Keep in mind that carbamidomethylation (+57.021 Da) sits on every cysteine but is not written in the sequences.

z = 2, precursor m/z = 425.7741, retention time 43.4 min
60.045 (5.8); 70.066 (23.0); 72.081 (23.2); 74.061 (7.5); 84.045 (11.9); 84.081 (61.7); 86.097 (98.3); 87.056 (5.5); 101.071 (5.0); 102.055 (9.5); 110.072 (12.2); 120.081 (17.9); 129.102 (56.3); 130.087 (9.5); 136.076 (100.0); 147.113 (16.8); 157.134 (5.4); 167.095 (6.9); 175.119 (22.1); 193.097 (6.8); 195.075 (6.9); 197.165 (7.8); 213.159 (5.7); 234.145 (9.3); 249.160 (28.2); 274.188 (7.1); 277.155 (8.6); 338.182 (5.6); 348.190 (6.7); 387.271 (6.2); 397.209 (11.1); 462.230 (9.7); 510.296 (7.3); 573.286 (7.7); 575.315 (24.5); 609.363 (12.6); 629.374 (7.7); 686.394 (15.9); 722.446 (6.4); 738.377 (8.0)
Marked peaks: 60.045: immonium S; 72.081: immonium V; 84.081: immonium K-17; 86.097: immonium L/I; 129.102: y1-18; 130.087: y1-17; 136.076: immonium Y; 147.113: y1; 213.159: int. IV; 234.145: y2; 249.160: int. IY-28; 277.155: int. IY; 397.209: y3; 510.296: y4; 609.363: y5; 722.446: y6
Top candidate: KIVIYSK (99%)
Chemical formula: C41H71N9O10 | Calculated mass: 849.5324 Da | Precursor mass error: +1.5 ppm | Intensity explained: 65% | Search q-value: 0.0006 | Neutral mass: 849.534 Da

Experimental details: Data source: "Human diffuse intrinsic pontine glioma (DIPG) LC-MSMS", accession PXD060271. Organism of origin: Homo sapiens. The proteins had been digested by trypsin. For these measurements the instrument was Q Exactive HF and fragmentation was done by HCD.